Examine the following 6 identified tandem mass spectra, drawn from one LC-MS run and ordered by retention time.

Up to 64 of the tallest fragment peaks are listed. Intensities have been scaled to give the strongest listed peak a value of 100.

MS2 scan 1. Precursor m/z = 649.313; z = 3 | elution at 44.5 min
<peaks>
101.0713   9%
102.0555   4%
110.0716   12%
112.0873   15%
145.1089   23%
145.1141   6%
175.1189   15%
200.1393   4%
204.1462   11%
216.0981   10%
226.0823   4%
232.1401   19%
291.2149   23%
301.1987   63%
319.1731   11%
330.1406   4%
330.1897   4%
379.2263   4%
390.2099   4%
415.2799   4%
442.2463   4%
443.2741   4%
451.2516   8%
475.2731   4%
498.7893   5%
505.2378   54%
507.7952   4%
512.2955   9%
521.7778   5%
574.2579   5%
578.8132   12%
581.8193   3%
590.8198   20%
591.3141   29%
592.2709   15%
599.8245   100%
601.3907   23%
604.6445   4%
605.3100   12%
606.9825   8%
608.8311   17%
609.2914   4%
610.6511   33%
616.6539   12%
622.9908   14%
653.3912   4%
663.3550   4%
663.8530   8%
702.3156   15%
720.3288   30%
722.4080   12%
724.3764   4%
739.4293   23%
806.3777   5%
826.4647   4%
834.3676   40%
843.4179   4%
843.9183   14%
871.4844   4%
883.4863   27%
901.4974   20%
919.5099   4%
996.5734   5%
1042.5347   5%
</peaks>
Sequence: [iTRAQ4plex]-STGDSQNLGSSS[Phospho]PGRK[iTRAQ4plex] (0.85); or [iTRAQ4plex]-STGDSQNLGSS[Phospho]SPGRK[iTRAQ4plex] (0.10)
Elemental formula: C69[13C]6H129N24[15N]2O32P | Monoisotopic mass: 1944.9146 Da | Intensity explained: 45% | Order taken from the database: T2-G3, L8-S12, P13-R15
Labelled peaks, assuming the first:
imm Q: 101.0713
imm R-NH3: 112.0873
intact tag: 145.1089
a1: 204.1462
b1: 232.1401
y1: 291.2149
y4^2: 301.1987
int SQN: 330.1406
y6-H3PO4^2: 379.2263
b3: 390.2099
y8-H3PO4^2: 451.2516
b4: 505.2378
y9-H3PO4^2: 507.7952
b5-H2O: 574.2579
b5: 592.2709
y4: 601.3907
parent-H3PO4^3: 616.6539
b6-H2O: 702.3156
b6: 720.3288
a7: 806.3777
b7: 834.3676
y8-H3PO4: 901.4974

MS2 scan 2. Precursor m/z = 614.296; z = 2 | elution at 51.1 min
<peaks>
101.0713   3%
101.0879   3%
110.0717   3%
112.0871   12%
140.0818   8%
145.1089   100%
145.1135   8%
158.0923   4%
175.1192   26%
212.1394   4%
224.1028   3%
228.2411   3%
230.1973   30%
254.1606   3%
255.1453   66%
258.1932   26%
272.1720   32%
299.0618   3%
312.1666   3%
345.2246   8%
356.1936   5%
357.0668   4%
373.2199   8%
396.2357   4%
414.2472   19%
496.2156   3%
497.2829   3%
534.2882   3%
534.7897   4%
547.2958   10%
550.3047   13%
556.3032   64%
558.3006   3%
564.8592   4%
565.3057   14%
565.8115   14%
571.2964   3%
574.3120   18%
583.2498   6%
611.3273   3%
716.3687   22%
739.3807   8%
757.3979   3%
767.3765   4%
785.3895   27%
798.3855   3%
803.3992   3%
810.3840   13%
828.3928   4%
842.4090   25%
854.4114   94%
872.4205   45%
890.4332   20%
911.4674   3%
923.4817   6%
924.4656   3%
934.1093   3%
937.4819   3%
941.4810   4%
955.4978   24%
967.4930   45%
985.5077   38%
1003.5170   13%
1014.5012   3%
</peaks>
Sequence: [iTRAQ4plex]-LSS[Phospho]TGGQTPR (0.98)
Elemental formula: C44[13C]3H83N15[15N]O20P | Monoisotopic mass: 1226.5778 Da | Intensity explained: 51% | Order taken from the database: T4-G5, G6-Q7
Labelled peaks:
imm Q: 101.0713
imm R-NH3: 112.0871
intact tag: 145.1089
y1-NH3: 158.0923
y1: 175.1192
a1: 230.1973
y2-H2O: 254.1606
y2-NH3: 255.1453
b1: 258.1932
y2: 272.1720
b2: 345.2246
y3-NH3: 356.1936
y3: 373.2199
b3-H3PO4: 414.2472
y5: 558.3006
parent-H3PO4^2: 565.3057
parent-H3PO4^2 iso1: 565.8115
y7: 716.3687
b7-H3PO4: 757.3979
y8-H3PO4: 785.3895
y9-H3PO4: 872.4205
b9-H3PO4: 955.4978

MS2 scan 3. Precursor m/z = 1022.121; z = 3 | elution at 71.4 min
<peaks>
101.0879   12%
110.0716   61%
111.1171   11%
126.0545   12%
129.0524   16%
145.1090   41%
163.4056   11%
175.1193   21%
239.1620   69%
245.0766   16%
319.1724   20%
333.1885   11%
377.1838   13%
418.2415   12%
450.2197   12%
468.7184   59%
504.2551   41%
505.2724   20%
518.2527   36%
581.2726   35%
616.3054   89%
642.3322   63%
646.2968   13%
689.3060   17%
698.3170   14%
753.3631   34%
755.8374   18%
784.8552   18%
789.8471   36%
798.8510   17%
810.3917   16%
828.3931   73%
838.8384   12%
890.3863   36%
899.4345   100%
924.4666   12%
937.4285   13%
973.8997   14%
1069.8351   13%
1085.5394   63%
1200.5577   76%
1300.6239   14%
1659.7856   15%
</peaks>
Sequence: [iTRAQ4plex]-TSPADHGGS[Phospho]VGSESGGSAVDSVAGEHSVSGR (0.98)
Elemental formula: C116[13C]3H191N39[15N]O53P | Monoisotopic mass: 3063.3289 Da | Intensity explained: 66% | Order taken from the database: T1-S2, P3-D5, G8-V19, S21-V22, G24-E25, S29-G30
Labelled peaks:
imm H: 110.0716
intact tag: 145.1090
y1: 175.1193
y3: 319.1724
b2: 333.1885
b6^2: 377.1838
y4: 418.2415
y9^2: 450.2197
b9-H3PO4^2: 468.7184
y5: 505.2724
b10-H3PO4^2: 518.2527
b5: 616.3054
y6: 642.3322
b14-H3PO4^2: 698.3170
b6: 753.3631
b17-H3PO4^2: 798.8510
b7: 810.3917
y8: 828.3931
b17-H2O^2: 838.8384
y9: 899.4345
y11: 1085.5394
y12: 1200.5577

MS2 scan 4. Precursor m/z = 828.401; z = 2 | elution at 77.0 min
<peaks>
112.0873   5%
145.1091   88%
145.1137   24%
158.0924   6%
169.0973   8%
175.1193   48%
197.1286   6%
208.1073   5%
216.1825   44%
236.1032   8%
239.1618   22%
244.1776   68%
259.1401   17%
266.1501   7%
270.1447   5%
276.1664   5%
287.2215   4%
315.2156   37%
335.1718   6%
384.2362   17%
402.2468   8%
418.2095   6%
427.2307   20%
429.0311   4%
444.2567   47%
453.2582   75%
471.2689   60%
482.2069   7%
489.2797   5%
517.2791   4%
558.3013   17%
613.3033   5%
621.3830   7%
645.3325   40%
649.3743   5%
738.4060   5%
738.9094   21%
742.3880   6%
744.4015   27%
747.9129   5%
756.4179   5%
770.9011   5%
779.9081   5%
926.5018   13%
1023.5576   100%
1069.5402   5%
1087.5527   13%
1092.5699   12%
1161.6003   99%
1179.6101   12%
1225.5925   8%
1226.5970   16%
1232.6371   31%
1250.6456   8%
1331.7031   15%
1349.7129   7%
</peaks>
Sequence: [iTRAQ4plex]-VASS[Phospho]PVM[Oxidation]VSNPATR (0.95); or [iTRAQ4plex]-VAS[Phospho]SPVM[Oxidation]VSNPATR (0.05)
Elemental formula: C63[13C]3H115N19[15N]O25PS | Monoisotopic mass: 1654.7872 Da | Intensity explained: 61% | Order taken from the database: P5-M7, P11-A12
Labelled peaks, assuming the first:
imm R-NH3: 112.0873
intact tag: 145.1091
y1-NH3: 158.0924
int PA: 169.0973
y1: 175.1193
int PV: 197.1286
a1: 216.1825
b1: 244.1776
y2-NH3: 259.1401
int PAT: 270.1447
y2: 276.1664
a2: 287.2215
b2: 315.2156
b3-H2O: 384.2362
b3: 402.2468
y4-NH3: 427.2307
y4: 444.2567
b4-H3PO4: 471.2689
y5: 558.3013
y6: 645.3325
y7: 744.4015
y9-CH4SO: 926.5018
y10-CH4SO: 1023.5576
y10-H2O: 1069.5402
y10: 1087.5527

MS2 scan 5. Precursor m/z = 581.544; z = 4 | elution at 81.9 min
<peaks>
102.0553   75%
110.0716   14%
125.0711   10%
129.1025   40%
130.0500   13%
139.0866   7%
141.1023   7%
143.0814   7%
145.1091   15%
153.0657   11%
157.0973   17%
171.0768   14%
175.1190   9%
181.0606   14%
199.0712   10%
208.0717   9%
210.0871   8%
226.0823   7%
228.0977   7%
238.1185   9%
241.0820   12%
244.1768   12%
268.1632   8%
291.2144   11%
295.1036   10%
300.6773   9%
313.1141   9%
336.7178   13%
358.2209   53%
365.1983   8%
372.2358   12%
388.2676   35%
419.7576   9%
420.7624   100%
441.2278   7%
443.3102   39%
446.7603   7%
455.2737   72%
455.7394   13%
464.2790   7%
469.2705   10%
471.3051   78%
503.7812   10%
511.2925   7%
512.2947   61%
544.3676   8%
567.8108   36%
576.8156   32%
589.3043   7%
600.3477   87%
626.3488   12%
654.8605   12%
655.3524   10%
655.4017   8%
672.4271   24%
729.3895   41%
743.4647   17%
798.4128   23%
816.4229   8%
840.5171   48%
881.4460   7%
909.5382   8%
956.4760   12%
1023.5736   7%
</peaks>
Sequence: [iTRAQ4plex]-VNLEESTGVENS[Phospho]PAGARPK[iTRAQ4plex] (0.99)
Elemental formula: C89[13C]6H160N27[15N]2O36P | Monoisotopic mass: 2322.1460 Da | Intensity explained: 74% | Order taken from the database: T7-S12, G15-A16
Labelled peaks:
imm E: 102.0553
int GV-CO: 129.1025
intact tag: 145.1091
int GV: 157.0973
b1: 244.1768
y1: 291.2144
y5^2: 336.7178
b2: 358.2209
y6^2: 372.2358
y2: 388.2676
y7^2: 420.7624
a3: 443.3102
y8-H3PO4^2: 455.2737
b3: 471.3051
y9-H3PO4^2: 512.2947
y3: 544.3676
y10-H3PO4^2: 576.8156
b4: 600.3477
y11-H3PO4^2: 626.3488
y12-H3PO4^2: 654.8605
y5-NH3: 655.4017
y5: 672.4271
b5: 729.3895
y6: 743.4647
b6-H2O: 798.4128
b6: 816.4229
y7: 840.5171
y8-H3PO4: 909.5382
b8-H2O: 956.4760
y9-H3PO4: 1023.5736

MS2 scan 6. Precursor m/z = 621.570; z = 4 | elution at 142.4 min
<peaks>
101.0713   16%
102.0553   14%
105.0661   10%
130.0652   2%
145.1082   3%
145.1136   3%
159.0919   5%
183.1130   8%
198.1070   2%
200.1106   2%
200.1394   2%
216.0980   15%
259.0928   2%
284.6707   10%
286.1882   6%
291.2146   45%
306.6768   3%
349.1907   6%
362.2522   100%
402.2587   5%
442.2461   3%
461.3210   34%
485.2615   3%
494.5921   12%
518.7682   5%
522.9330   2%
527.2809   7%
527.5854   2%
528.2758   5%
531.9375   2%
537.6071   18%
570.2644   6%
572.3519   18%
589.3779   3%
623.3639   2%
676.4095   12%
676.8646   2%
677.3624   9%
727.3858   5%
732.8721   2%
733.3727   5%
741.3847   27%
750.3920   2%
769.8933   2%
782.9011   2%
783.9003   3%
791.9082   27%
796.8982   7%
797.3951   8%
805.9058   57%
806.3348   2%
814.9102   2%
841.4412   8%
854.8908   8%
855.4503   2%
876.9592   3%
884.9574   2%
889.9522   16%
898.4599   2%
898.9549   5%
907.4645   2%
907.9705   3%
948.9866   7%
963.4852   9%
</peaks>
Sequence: [iTRAQ4plex]-RTPS[Phospho]EAERWLEEVSQVAK[iTRAQ4plex] (0.95); or [iTRAQ4plex]-RT[Phospho]PSEAERWLEEVSQVAK[iTRAQ4plex] (0.05)
Elemental formula: C99[13C]6H172N29[15N]2O36P | Monoisotopic mass: 2482.2461 Da | Intensity explained: 65% | Order taken from the database: R1-T2, P3-E12
Labelled peaks, assuming the first:
imm Q: 101.0713
imm E: 102.0553
intact tag: 145.1082
imm W: 159.0919
int SQ: 216.0980
int EE: 259.0928
b4-H3PO4^2: 284.6707
y1: 291.2146
b5-H3PO4^2: 349.1907
y2: 362.2522
b2: 402.2587
y3: 461.3210
b8-H3PO4^2: 527.2809
b12^3: 570.2644
y4-NH3: 572.3519
y4: 589.3779
y5: 676.4095
b10-H3PO4^2: 676.8646
b11-H3PO4^2: 741.3847
b12-H3PO4^2: 805.9058
b12^2: 854.8908
b14-H3PO4^2: 898.9549

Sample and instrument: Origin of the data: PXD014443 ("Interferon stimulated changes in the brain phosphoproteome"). Organism(s): Mus musculus. Cleaved with trypsin. Acquisition was done on Q Exactive.